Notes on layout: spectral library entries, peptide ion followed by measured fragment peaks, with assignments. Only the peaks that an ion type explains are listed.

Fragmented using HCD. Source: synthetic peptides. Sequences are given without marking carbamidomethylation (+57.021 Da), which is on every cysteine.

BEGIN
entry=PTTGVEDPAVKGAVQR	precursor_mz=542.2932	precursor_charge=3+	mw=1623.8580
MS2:
[169.10, 3] "internal-PA" | [171.11, 16] "a2" | [175.12, 3] "y1" | [181.10, 5] "b2-H2O" | [199.11, 15] "b2" | [228.17, 1] "internal-VK" | [258.14, 2] "internal-TGV" | [268.17, 3] "internal-PAV"
[282.15, 6] "b3-H2O" | [300.16, 1] "b3" | [329.70, 5] "y6(2+)" | [357.18, 3] "b4" | [379.24, 4] "y7(2+)" | [387.19, 1] "internal-TGVE" | [396.26, 1] "internal-PAVK" | [401.17, 1] "internal-GVED"
[402.25, 2] "y3" | [414.76, 2] "y8(2+)" | [428.25, 2] "a5" | [456.25, 5] "b5" | [463.28, 100] "y9(2+)" | [473.29, 2] "y4" | [520.80, 6] "y10(2+)" | [530.30, 34] "y5"
[536.29, 3] "p-H2O(3+)" | [576.31, 1] "y11-H2O(2+)" | [585.32, 12] "y11(2+)" | [634.85, 7] "y12(2+)" | [658.40, 15] "y6" | [663.36, 28] "y13(2+)" | [682.31, 2] "b7-H2O" | [700.31, 23] "b7"
[704.88, 4] "y14-H2O(2+)" | [713.89, 63] "y14(2+)" | [755.41, 3] "y15-H2O(2+)" | [757.47, 6] "y7" | [764.41, 34] "y15(2+)" | [868.40, 5] "b9" | [925.56, 13] "y9" | [967.48, 2] "b10"
[1040.59, 3] "y10" | [1169.62, 3] "y11"
END
Conf.: 99%